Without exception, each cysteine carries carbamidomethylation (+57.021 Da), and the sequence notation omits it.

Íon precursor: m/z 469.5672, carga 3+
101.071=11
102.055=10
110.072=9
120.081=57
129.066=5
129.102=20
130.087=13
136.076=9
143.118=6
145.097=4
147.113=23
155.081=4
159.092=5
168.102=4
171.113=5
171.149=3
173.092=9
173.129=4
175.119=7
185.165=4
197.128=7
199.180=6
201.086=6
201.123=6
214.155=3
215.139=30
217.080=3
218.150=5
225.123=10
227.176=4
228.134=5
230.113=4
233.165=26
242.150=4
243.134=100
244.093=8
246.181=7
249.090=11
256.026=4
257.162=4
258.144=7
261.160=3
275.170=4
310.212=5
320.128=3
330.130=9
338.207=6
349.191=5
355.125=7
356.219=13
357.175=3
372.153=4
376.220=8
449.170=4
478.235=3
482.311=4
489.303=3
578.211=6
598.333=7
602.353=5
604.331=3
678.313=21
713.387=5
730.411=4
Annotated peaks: y1 at 147.113, y2 at 246.181, y5 at 602.353, y6 at 730.411, b2 at 249.090, b3 at 320.128, b4 at 449.170, b5 at 578.211, y1-18 at 129.102, y1-17 at 130.087, y6-17 at 713.387, imm. Q at 101.071, imm. E at 102.055
Sequences that fit:
* M(+15.99)TAEEVQDQIVK: 90%
Share of listed intensity explained: 20% | Backbone bonds with an ion: 8 of 11 | Protein's organism: Caenorhabditis elegans

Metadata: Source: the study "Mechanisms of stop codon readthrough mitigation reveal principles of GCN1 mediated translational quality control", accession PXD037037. Species listed for the study: Caenorhabditis elegans and Homo sapiens. Cleavage enzyme: trypsin. Spectra were recorded on Q Exactive HF using HCD fragmentation.